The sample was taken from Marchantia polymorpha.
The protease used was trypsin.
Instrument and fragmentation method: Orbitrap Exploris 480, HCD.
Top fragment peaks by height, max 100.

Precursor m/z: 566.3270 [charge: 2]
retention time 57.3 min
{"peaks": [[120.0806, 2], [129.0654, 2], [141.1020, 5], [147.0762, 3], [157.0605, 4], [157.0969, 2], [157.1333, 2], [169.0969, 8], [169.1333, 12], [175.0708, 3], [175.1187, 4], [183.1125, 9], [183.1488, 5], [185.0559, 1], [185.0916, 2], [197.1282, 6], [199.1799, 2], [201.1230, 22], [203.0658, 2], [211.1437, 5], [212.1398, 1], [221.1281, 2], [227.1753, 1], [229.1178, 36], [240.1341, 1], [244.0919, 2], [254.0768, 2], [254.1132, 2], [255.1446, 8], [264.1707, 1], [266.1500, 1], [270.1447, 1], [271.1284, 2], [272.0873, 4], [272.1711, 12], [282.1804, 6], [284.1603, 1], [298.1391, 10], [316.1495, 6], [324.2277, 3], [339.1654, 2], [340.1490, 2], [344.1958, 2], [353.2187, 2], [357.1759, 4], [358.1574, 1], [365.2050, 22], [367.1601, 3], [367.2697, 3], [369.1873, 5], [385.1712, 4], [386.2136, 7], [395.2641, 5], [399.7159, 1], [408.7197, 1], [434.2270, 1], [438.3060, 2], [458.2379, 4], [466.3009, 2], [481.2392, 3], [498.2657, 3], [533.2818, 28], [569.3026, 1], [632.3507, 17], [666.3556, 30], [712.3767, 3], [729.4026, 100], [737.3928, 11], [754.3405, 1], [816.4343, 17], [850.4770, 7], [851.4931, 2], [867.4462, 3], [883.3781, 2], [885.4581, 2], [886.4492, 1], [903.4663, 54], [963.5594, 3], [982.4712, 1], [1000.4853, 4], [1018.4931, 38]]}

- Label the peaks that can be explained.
  175.1187 = y1 | 498.2657 = y4 | 569.3026 = y5 | 666.3556 = y6 | 737.3928 = y7 | 850.4770 = y8 | 963.5594 = y9 | 169.0969 = b2 | 282.1804 = b3 | 395.2641 = b4 | 466.3009 = b5 | 481.2392 = y4-NH3 | 264.1707 = b3-H2O | 141.1020 = a2 | 367.2697 = a4 | 438.3060 = a5

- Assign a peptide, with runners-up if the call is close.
  APLLAPAPPER
Est. probability: 90%
Could also be: APLLAPAPEPR, probability 10%
The peaks leave doubt about the order of one residue pair.
Likely co-fragmented peptide: IDSSPVFNPR, charge 2, m/z 566.29; its peaks: 229.1178 = b2 | 272.1711 = y2 | 316.1495 = b3 | 386.2136 = y3 | 533.2818 = y4 | 632.3507 = y5 | 729.4026 = y6 | 816.4343 = y7 | 903.4663 = y8 | 1018.4931 = y9